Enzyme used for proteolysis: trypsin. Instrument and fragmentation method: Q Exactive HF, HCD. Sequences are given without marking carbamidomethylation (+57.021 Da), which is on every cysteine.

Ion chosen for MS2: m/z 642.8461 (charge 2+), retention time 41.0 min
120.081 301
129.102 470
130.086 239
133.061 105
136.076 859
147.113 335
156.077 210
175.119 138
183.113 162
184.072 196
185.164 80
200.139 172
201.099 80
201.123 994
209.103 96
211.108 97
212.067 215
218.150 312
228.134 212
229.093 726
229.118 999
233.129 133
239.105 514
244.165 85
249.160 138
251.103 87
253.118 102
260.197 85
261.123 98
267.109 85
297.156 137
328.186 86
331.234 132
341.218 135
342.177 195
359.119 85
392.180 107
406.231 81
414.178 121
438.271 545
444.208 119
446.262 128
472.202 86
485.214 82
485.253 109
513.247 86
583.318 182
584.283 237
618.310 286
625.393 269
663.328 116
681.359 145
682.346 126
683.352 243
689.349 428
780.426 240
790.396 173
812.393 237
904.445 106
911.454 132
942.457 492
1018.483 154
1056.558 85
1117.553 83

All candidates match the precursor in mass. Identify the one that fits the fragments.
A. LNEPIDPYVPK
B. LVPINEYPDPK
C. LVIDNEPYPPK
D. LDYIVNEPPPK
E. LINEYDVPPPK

LDYIVNEPPPK, option D. Matched b and y ions per candidate: 5 for A, 2 for B, 3 for C, 9 for D and 4 for E.

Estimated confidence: firm
Assignments: 129.102 y1-H2O, 130.086 y1-NH3, 136.076 immonium Y, 147.113 y1, 201.123 a2, 211.108 b2-H2O, 229.118 b2, 244.165 y2, 341.218 y3, 392.180 b3, 438.271 y4, 681.359 y6, 780.426 y7, 1056.558 y9